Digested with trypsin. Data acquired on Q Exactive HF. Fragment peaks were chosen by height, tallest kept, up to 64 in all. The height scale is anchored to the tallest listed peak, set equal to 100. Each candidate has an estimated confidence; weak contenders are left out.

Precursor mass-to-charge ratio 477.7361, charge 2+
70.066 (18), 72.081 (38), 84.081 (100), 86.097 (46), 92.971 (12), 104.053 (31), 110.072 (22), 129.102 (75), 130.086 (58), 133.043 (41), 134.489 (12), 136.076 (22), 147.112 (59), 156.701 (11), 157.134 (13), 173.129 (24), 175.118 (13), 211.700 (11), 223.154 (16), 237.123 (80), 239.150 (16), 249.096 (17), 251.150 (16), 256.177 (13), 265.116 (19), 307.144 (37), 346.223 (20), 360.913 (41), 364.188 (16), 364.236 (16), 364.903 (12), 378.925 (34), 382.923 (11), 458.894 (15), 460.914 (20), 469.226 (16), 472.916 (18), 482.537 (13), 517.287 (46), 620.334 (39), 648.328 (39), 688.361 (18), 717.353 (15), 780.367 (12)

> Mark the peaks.
147.112 is y1, 307.144 is y2, 256.177 is b2, 517.287 is b4, 648.328 is b5, 129.102 is y1-H2O, 130.086 is y1-NH3, 239.150 is b2-NH3, 620.334 is a5, 469.226 is p-NH3 2+, 72.081 is imm. V, 84.081 is imm. K-NH3, 104.053 is imm. M, 133.043 is imm. C(cam)

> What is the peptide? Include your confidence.
VRFNMC[Carbamidomethyl]K
Estimated confidence: almost certain, 99%
Other possibilities: -

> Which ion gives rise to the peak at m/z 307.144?
The peak at m/z 307.144 belongs to y2, i.e. the last 2 residues (CK), charge 1+.

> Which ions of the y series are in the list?
y1 and y2.

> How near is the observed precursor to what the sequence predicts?
Theoretical m/z = 477.7360, thus error = +0.1 ppm.